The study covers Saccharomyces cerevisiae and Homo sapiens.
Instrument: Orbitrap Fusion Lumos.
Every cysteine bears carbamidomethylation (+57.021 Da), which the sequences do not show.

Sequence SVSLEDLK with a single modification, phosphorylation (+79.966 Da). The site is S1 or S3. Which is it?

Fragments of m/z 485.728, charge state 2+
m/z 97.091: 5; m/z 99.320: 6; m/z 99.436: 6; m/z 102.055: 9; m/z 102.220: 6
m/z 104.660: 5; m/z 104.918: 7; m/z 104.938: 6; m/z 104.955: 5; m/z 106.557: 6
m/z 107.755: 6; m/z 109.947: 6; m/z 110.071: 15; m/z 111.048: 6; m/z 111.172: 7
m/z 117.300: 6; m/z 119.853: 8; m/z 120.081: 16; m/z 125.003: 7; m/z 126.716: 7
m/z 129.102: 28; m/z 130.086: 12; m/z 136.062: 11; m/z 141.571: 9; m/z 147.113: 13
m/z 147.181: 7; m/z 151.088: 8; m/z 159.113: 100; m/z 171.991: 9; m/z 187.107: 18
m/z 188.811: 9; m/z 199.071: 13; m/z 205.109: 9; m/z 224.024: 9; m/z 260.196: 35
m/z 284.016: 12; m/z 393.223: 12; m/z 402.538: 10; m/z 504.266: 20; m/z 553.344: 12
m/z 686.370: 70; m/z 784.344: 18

The ions b2 at 187.107 and y6 at 784.344 fit S3 and not S1. The site is S3, and the peptide is written SVS(+79.97)LEDLK.

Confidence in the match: secure
Interpreted peaks: 102.055: immonium E, 129.102: y1-H2O, 130.086: y1-NH3, 147.113: y1, 159.113: a2, 187.107: b2, 260.196: y2, 393.223: y7-H3PO4^2+, 504.266: y4, 686.370: y6-H3PO4, 784.344: y6